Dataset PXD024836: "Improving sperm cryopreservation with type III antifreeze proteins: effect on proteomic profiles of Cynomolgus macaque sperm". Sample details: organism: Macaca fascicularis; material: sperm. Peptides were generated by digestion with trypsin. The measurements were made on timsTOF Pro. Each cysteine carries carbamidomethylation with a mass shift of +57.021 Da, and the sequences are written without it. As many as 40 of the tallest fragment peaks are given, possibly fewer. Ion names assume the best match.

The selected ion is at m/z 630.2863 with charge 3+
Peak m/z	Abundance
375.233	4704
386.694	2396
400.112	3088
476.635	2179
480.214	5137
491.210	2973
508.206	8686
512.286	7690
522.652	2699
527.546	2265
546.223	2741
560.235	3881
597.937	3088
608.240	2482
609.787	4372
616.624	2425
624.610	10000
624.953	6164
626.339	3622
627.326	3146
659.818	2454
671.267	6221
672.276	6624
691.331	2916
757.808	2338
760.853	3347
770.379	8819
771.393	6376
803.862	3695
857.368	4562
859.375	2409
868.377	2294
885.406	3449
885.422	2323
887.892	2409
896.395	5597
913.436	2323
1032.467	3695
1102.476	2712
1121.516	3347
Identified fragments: 375.233 [y(3)]; 512.286 [y(4)]; 626.339 [y(5)]; 770.379 [y(7)]; 885.422 [y(8)]; 1032.467 [y(9)]; 609.787 [y(11)²⁺]; 691.331 [y(12)²⁺]; 896.395 [y(16)²⁺]; 508.206 [b(5)]; 671.267 [b(6)]; 857.368 [b(8)]; 560.235 [b(10)²⁺]; 757.808 [b(14)²⁺]; 868.377 [y(8)-NH3]; 1102.476 [y(10)-NH3]; 859.375 [y(15)-NH3²⁺]; 887.892 [y(16)-NH3²⁺]; 480.214 [a(5)]; 624.610 [p-NH3³⁺]
Putative peptide: PGESHYVSFDGSNHSIR
Match probability: 0.99
Modifications: none
Elemental formula: C81H117N25O28
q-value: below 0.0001
Termini: one end was not made by the enzyme
Order not shown by the fragments: G2-H5, V7-S8, G11-S12, S15-R17